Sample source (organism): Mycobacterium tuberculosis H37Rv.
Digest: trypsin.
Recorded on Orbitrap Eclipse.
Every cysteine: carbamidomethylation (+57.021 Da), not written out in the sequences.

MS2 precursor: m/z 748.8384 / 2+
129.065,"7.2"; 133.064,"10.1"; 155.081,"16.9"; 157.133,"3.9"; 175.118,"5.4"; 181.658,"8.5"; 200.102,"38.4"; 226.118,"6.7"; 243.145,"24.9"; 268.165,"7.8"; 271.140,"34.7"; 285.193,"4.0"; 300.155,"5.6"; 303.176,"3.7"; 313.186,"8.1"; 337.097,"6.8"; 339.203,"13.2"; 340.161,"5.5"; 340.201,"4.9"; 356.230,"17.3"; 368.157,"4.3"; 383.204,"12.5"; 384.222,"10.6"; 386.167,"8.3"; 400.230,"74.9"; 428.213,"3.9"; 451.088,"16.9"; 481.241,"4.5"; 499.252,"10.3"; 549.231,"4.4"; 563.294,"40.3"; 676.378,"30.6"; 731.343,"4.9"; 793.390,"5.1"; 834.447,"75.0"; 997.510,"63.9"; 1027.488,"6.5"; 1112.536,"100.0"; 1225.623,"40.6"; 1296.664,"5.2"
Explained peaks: 175.12 (y1 +R) | 793.39 (y7) | 1027.49 (y9 +SF)
Best match: DPEQSFSATDLMR, 0.90
Molecular formula: C62H97N17O24S | Theoretical neutral mass: 1495.6613 Da | Matched intensity: 2% | Cleavages seen: 3 of 12 | Neutral mass: 1495.662 Da | Order not shown by the fragments: D1-Q4, S5-F6, S7-M12
Probably co-isolated: AGAALDYSALYPAGR [z=2] - 129.07 (b2) | 200.10 (b3) | 271.14 (b4) | 303.18 (y3) | 384.22 (b5) | 400.23 (y4) | 499.25 (b6) | 563.29 (y5) | 676.38 (y6) | 834.45 (y8) | 997.51 (y9) | 1112.54 (y10) | 1225.62 (y11) | 1296.66 (y12)